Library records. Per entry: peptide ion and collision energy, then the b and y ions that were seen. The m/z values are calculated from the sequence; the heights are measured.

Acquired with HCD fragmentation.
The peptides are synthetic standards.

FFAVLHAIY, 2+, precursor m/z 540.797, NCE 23
m/z 182.08 (379) y1
m/z 295.14 (490) b2
m/z 358.20 (8) b6(2+)
m/z 366.18 (165) b3
m/z 393.72 (160) b7(2+)
m/z 450.26 (127) b8(2+)
m/z 465.25 (44) b4
m/z 467.26 (37) y8(2+)
m/z 503.26 (63) y4
m/z 616.35 (144) y5
m/z 715.41 (166) y6
m/z 786.45 (999) y7
m/z 899.51 (354) b8
m/z 933.52 (98) y8

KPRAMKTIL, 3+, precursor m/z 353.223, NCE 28
m/z 132.10 (466) y1
m/z 245.19 (118) y2
m/z 292.67 (30) b5(2+)
m/z 356.72 (34) b6(2+)
m/z 407.24 (97) b7(2+)
m/z 463.78 (69) b8(2+)
m/z 465.28 (999) y8(2+)
m/z 584.33 (360) b5
m/z 712.43 (66) b6
m/z 813.48 (27) b7

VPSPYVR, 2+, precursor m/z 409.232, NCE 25
m/z 175.12 (18) y1
m/z 197.13 (89) b2
m/z 267.66 (138) y4(2+)
m/z 274.19 (9) y2
m/z 284.16 (34) b3
m/z 311.17 (44) y5(2+)
m/z 359.70 (999) y6(2+)
m/z 437.25 (31) y3
m/z 534.30 (409) y4
m/z 544.28 (3) b5
m/z 621.34 (318) y5
m/z 643.34 (1) b6
m/z 718.39 (195) y6

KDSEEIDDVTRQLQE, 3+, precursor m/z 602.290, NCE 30
m/z 148.06 (806) y1
m/z 244.13 (85) b2
m/z 276.12 (195) y2
m/z 331.16 (35) b3
m/z 389.20 (24) y3
m/z 409.18 (40) b7(2+)
m/z 460.20 (81) b4
m/z 466.70 (26) b8(2+)
m/z 566.75 (31) b10(2+)
m/z 589.25 (543) b5
m/z 644.80 (281) b11(2+)
m/z 673.36 (104) y5
m/z 702.33 (293) b6
m/z 708.83 (875) b12(2+)
m/z 765.38 (999) b13(2+)
m/z 774.41 (620) y6
m/z 817.36 (165) b7
m/z 829.41 (634) b14(2+)
m/z 873.48 (47) y7
m/z 932.38 (686) b8
m/z 988.51 (66) y8
m/z 1031.45 (74) b9
m/z 1103.53 (44) y9

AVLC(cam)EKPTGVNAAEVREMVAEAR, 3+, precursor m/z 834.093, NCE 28
m/z 171.11 (106) b2
m/z 175.12 (40) y1
m/z 246.16 (180) y2
m/z 284.20 (70) b3
m/z 444.23 (39) b4
m/z 530.78 (69) y9(2+)
m/z 573.27 (81) b5
m/z 701.37 (39) b6
m/z 723.36 (25) y13(2+)
m/z 900.46 (999) y17(2+)
m/z 956.49 (21) b9
m/z 964.50 (142) y18(2+)
m/z 1028.02 (23) b19(2+)
m/z 1029.03 (131) y19(2+)
m/z 1063.54 (24) b20(2+)
m/z 1109.04 (112) y20(2+)
m/z 1128.06 (79) b21(2+)
m/z 1165.58 (73) y21(2+)
m/z 1440.72 (22) b14

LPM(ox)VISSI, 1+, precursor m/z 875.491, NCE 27
m/z 211.14 (46) b2
m/z 219.13 (7) y2
m/z 306.17 (13) y3
m/z 358.18 (161) b3
m/z 419.25 (18) y4
m/z 457.25 (999) b4
m/z 518.32 (18) y5
m/z 570.33 (658) b5
m/z 657.36 (186) b6
m/z 665.35 (24) y6
m/z 744.40 (72) b7
m/z 762.41 (180) y7